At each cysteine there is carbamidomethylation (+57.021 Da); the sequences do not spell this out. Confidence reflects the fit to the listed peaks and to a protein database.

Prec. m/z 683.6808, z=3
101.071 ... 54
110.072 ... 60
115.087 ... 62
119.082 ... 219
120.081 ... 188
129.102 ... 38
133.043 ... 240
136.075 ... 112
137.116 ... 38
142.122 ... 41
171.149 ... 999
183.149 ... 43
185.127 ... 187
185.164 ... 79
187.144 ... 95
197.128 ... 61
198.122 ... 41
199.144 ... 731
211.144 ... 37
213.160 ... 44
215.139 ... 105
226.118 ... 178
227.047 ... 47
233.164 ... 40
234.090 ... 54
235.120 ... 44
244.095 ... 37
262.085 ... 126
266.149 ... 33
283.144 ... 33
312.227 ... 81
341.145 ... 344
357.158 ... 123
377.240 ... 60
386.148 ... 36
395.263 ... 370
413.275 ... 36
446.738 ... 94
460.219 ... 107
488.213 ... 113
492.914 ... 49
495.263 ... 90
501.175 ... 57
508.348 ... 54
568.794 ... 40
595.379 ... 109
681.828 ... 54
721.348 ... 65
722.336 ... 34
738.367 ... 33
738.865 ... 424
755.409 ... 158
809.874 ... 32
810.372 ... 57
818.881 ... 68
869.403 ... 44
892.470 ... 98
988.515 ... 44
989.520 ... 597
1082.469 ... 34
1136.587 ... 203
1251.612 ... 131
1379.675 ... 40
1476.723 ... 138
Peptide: VVITCPQDFPHCSIPLR[+10.0083] (firm)
Theoretical neutral mass: 2048.0211 Da | Share of listed intensity explained: 85% | Bonds covered: 14 of 16 | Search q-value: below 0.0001 | Protein: Mediator of DNA damage checkpoint protein 1 (MDC1, Q14676) | Neutral mass: 2048.021 Da | Stretches of unproven order: P15-L16
Peak assignments:
171.149  a2
199.144  b2
989.520  y8
738.865  y12²⁺
395.263  y3
341.145  internal-PQD
133.043  imm(C(cam))
1136.587  y9
120.081  imm(F)
185.127  y1
226.118  internal-PQ
755.409  y6
1476.723  y12
1251.612  y10
262.085  internal-TC
488.213  internal-PQDF
595.379  y5
215.139  internal-IT
892.470  y7
187.144  internal-IT-CO
446.738  y7²⁺
495.263  y8²⁺
312.227  b3
185.164  internal-VI-CO
818.881  y13²⁺
197.128  internal-IT-H2O
110.072  imm(H)
501.175  internal-CPQD
810.372  y13-NH3²⁺
101.071  imm(Q)
234.090  internal-TC-CO
508.348  y4
681.828  y11-NH3²⁺
869.403  y14²⁺
213.160  internal-VI
235.120  internal-PH
183.149  internal-IP-CO
198.122  internal-PQ-CO
1379.675  y11
568.794  y9²⁺
211.144  internal-IP
386.148  internal-CPQ
413.275  b4
809.874  y13-H2O²⁺

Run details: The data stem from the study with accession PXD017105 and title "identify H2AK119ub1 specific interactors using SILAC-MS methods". Sample: Homo sapiens. Sample details: strain: HEK293T; material: nuclear extract pull-down; extract: mononucleosome pull-down, in-gel digest; bait: H2AK119ub1 mononucleosome and unmodified H2A mononucleosome mixed. The peptides come from proteins digested with trypsin. Instrument and fragmentation method: Q Exactive, HCD.